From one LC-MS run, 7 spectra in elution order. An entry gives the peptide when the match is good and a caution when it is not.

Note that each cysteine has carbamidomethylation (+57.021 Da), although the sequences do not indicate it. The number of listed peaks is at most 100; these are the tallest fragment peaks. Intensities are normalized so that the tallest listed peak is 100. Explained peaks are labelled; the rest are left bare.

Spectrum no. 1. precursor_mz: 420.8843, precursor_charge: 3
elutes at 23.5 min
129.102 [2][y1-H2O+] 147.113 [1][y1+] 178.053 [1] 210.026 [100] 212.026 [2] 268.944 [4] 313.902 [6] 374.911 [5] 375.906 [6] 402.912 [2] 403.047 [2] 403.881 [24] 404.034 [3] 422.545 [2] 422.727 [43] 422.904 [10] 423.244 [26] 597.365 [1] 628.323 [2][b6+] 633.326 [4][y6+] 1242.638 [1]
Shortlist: {"SKPTVDPTSNSK": "60%"}

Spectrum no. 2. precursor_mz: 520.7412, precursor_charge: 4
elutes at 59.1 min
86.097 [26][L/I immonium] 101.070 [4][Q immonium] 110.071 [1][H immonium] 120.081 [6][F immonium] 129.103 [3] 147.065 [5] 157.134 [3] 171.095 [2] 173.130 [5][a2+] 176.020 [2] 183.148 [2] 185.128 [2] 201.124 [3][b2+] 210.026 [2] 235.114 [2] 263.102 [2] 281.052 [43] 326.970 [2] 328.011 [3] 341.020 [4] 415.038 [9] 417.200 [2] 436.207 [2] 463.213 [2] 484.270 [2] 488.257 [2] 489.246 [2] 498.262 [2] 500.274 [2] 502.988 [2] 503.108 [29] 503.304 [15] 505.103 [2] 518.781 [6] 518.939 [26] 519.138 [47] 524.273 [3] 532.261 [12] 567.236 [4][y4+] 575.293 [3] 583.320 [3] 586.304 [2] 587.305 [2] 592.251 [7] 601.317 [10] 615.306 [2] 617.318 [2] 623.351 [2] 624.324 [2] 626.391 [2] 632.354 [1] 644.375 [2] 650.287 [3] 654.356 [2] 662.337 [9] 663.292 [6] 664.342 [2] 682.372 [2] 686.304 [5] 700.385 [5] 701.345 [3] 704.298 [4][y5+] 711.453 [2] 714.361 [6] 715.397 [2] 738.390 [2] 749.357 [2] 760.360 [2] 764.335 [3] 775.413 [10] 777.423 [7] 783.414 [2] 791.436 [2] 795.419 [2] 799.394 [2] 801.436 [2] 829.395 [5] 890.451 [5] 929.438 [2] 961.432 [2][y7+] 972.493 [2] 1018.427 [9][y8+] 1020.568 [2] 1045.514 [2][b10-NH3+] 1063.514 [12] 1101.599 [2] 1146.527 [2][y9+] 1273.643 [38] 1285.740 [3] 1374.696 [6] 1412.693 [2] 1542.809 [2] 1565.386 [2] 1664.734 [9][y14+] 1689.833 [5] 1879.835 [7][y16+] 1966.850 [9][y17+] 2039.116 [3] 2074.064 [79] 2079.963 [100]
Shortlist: {"ISSQGAENFKGWAHMTCR": "90%"}
PTMs: only the fixed ones | Calculated monoisotopic mass: 2078.9415 Da
Probably co-isolated: GGHGVFMLTAEQCR/3 at m/z 521.58, with y4+ 592.251, b7+ 686.304, y6+ 764.335, b8+ 799.394

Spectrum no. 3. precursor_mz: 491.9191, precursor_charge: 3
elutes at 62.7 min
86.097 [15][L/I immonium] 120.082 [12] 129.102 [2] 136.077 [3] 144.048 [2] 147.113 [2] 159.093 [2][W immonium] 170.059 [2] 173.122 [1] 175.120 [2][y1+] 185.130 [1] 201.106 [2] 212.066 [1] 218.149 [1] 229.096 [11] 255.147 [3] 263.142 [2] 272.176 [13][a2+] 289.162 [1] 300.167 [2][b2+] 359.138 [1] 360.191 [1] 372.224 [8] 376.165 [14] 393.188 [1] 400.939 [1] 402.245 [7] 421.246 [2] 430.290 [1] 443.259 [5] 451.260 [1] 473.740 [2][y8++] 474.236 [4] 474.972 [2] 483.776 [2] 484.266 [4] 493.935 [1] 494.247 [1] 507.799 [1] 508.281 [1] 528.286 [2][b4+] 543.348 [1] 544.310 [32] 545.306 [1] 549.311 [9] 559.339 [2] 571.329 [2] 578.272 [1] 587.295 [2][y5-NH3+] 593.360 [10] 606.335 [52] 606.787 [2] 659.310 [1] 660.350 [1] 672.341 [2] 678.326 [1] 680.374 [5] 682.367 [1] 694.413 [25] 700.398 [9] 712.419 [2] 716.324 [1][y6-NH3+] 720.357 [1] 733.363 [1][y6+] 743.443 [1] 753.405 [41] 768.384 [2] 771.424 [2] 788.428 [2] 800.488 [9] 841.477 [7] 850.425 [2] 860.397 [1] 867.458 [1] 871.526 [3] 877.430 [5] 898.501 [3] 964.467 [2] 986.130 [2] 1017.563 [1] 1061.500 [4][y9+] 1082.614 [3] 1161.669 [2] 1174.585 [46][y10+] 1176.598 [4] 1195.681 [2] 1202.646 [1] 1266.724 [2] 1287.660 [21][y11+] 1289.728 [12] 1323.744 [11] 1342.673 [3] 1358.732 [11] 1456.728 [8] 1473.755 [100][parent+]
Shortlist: {"WILDNVEGSRER": "99%"}
PTMs: none | Calculated monoisotopic mass: 1472.7372 Da | Protein's organism: Pseudomonas fluorescens
Probably co-isolated: AHVTKPVVSYIAGVTAPAGK/4 at m/z 492.28, with y1+ 147.113, y4+ 372.224, y5+ 443.259, y6+ 544.310, y8+ 700.398, b11+ 1195.681, b12+ 1266.724, b13+ 1323.744

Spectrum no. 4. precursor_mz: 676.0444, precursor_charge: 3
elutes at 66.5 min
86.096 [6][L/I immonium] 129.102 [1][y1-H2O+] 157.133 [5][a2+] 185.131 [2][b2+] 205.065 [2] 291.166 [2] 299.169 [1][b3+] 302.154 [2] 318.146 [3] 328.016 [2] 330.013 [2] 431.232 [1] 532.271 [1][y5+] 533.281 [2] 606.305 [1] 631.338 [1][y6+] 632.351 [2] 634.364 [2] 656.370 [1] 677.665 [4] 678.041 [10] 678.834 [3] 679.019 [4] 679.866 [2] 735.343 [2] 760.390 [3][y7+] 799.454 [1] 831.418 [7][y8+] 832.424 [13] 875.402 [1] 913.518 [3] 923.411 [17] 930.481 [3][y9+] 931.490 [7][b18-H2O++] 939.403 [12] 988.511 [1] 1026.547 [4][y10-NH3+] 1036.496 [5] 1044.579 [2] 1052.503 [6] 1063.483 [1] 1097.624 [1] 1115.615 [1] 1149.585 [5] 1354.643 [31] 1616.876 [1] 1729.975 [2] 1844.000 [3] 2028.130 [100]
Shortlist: {"AINLEDKKAIVAEVNEAAK": "90%"}
PTMs: none | Calculated monoisotopic mass: 2025.1106 Da | Protein's organism: Pseudomonas fluorescens

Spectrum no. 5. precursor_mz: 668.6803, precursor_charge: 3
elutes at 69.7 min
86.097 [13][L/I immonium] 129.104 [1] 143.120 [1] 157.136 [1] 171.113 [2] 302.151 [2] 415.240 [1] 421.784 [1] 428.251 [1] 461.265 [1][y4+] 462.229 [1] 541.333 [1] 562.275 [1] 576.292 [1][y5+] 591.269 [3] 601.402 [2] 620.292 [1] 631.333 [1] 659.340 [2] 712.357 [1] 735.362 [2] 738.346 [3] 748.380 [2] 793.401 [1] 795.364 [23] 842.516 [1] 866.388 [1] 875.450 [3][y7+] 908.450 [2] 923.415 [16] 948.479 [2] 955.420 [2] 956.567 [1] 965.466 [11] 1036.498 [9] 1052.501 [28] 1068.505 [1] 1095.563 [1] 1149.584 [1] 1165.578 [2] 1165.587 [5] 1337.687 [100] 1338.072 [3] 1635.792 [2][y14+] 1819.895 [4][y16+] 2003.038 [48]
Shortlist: {"LAALETKDASEWLDKADK": "45%", "IAALETKDASEWLDKADK": "45%"}
Mass alone cannot separate the I and L versions.

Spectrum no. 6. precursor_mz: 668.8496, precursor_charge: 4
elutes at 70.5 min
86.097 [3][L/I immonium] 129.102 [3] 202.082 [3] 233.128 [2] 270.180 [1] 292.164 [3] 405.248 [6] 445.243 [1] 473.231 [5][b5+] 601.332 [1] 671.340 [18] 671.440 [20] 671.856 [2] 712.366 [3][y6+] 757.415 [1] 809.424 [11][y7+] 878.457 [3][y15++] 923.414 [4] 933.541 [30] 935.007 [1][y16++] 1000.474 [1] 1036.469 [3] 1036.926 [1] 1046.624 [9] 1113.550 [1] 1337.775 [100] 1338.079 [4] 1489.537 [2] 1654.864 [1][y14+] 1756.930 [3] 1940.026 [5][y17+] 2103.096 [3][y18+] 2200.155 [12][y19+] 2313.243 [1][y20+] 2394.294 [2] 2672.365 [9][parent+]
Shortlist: {"SGSQLPYAITTPYRNTIPVTHEAR": "90%"}
PTMs: none | Calculated monoisotopic mass: 2671.3718 Da

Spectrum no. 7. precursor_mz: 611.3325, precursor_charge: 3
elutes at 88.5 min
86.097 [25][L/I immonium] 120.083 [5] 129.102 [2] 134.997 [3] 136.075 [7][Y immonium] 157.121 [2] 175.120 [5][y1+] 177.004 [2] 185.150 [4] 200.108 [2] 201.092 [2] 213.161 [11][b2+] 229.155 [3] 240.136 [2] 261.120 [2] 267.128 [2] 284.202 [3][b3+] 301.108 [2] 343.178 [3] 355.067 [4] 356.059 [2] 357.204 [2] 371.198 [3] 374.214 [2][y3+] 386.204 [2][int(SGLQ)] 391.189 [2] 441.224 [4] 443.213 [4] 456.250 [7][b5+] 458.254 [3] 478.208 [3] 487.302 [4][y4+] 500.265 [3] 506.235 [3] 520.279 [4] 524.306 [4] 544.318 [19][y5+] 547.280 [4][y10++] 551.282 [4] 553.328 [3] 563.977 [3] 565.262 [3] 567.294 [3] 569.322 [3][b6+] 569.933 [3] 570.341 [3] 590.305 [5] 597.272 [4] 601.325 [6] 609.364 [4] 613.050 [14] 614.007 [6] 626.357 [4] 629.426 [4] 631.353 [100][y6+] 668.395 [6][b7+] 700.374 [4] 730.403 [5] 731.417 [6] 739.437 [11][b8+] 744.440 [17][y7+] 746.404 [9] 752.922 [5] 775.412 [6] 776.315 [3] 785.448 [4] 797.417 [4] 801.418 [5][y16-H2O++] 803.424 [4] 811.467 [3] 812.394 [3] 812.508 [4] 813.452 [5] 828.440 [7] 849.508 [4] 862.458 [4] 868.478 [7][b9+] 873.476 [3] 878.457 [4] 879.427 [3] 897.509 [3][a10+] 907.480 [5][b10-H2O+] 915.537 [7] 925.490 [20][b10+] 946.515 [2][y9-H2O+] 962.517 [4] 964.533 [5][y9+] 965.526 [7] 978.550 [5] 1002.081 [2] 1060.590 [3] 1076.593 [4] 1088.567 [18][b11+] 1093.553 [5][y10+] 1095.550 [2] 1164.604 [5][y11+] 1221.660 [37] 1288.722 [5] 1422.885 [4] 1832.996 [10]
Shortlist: {"LVADGLVAEGYLSGLQAR": "99%"}
PTMs: none | Calculated monoisotopic mass: 1830.9840 Da

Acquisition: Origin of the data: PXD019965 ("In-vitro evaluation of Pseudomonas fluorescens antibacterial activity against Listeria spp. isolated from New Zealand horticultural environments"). Source organism: Pseudomonas fluorescens. Pseudomonas fluorescens isolates from an apple packhouse that inhibit Listeria on solid media were profiled by whole-cell lysate proteomics to compare secretion system proteins, especially the type VI secretion system, among strains. Four strains were analysed. Recorded for this sample: material: cells; medium: BHI broth; time: 24 h growth; extract: whole-cell lysate, tryptic digest. Digestion of the proteins employed trypsin. Spectra were acquired on TripleTOF 6600.